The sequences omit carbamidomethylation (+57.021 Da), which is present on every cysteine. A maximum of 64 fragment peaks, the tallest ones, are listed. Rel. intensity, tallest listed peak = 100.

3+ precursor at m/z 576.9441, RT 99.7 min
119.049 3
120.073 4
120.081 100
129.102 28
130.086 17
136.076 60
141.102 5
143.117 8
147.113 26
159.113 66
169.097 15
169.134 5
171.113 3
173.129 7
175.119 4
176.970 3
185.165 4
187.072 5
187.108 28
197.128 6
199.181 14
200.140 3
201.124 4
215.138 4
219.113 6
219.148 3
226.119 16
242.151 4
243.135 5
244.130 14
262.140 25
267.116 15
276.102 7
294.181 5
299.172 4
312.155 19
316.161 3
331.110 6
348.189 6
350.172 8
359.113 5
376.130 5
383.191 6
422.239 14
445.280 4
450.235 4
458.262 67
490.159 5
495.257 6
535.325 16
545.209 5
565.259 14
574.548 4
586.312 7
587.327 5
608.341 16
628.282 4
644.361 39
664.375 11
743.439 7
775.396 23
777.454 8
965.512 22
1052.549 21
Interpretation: SVYMGDADFVSVPVDK (90%)
Modifications: none
Share of listed intensity explained: 59%
Bonds covered: 6 of 15
Precursor neutral mass: 1727.810 Da
Peaks accounted for:
| m/z | ion |
|---|---|
| 120.08 | imm(F) |
| 129.10 | y1-H2O |
| 130.09 | y1-NH3 |
| 136.08 | imm(Y) |
| 147.11 | y1 |
| 159.11 | a2 |
| 169.10 | b2-H2O |
| 169.13 | internal VP-CO |
| 187.07 | internal DA |
| 187.11 | b2 |
| 197.13 | internal VP |
| 244.13 | y2-H2O |
| 262.14 | y2 |
| 312.16 | internal PVD |
| 350.17 | b3 |
| 458.26 | y4 |
| 644.36 | y6 |
Probable co-eluting peptide: VSGMLEIGAFK [z=2] - y2 294.18, y4 422.24, y5 535.33, y7 777.45, y9 965.51, y10 1052.55

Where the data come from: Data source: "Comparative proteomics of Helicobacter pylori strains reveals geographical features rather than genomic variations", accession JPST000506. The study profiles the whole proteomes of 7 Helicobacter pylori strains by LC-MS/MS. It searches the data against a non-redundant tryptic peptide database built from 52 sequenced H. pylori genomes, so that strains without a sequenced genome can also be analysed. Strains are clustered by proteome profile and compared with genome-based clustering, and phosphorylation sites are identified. Experimental condition: organism: Helicobacter pylori. Digestion enzyme: trypsin.